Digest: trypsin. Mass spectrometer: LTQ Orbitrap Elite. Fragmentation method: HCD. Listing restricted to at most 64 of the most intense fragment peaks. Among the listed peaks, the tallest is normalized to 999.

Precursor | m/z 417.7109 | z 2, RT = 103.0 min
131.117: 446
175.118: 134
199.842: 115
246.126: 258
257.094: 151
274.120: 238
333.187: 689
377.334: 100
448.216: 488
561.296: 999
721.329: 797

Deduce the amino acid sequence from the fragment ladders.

The precursor's neutral mass is 833.407 Da, given m/z 417.7109 and charge 2+.

y series (read from the C-terminus; start 19.018, water plus a proton):
y1 175.118: +156.100 = R
y3 333.187: +158.069 = perhaps A + S, or G + T (order unknown)
y4 448.216: +115.029 = D
y5 561.296: +113.080 = L/I
y6 721.329: +160.033 = C(+57.02)
The whole peptide (MH+) lies 113.09 above the last y ion, matching L/I

Sequence with mass gaps: LC(+57.02)LD[gap 158.069]R. Mass does not tell L from I, so L stands for either.

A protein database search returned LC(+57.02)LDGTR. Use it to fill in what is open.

- GT: calculated 158.069, observed 158.069
Its calculated mass is 833.407 Da, and the precursor gives 833.407.

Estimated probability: 99%
Ion assignments: y1 (175.118), y3 (333.187), y4 (448.216), y5 (561.296), y6 (721.329), b2 (274.120), a2 (246.126)